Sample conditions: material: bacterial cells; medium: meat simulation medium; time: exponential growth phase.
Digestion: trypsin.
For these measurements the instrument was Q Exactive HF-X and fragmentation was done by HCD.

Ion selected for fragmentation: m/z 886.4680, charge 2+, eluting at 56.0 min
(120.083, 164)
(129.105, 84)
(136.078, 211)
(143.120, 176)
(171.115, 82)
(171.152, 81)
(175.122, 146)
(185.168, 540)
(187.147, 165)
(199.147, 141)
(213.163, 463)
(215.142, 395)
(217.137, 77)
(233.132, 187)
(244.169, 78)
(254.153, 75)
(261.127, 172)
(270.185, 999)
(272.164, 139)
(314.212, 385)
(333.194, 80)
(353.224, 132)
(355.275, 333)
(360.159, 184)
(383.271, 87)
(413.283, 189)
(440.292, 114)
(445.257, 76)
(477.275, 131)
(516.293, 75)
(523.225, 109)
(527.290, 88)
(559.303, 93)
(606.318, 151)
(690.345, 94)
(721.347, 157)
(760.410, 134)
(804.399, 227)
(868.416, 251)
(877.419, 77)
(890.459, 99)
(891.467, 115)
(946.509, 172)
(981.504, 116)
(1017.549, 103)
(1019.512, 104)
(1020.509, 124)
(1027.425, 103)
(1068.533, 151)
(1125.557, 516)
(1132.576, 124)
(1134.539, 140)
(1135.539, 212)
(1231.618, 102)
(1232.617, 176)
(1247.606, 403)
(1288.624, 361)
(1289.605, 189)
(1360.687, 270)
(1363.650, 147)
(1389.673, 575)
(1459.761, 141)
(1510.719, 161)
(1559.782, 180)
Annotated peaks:
120.083: immonium F
129.105: y1-H2O
136.078: immonium Y
143.120: int GI-CO
171.115: int GI
185.168: a2
187.147: int IT-CO
213.163: b2
215.142: int IT
254.153: int GIT-H2O
270.185: b3
272.164: int GIT
355.275: a4
383.271: b4
477.275: y4
606.318: y5
721.347: y6
868.416: y7
981.504: y8
1068.533: y9
1125.557: y10
1288.624: y11
1389.673: y12
1559.782: y14
First choice: IVGITYGSLFDETQTK (prob. 99%)
Modifications: none
Monoisotopic mass: 1770.9040 Da
Precursor error: +9.9 ppm
Share of listed intensity explained: 53%
Backbone bonds with an ion: 11 of 15
Measured neutral mass: 1770.921 Da
Specificity: one end was not made by the enzyme
Residues whose order the peaks leave open: I1-V2, T13-K16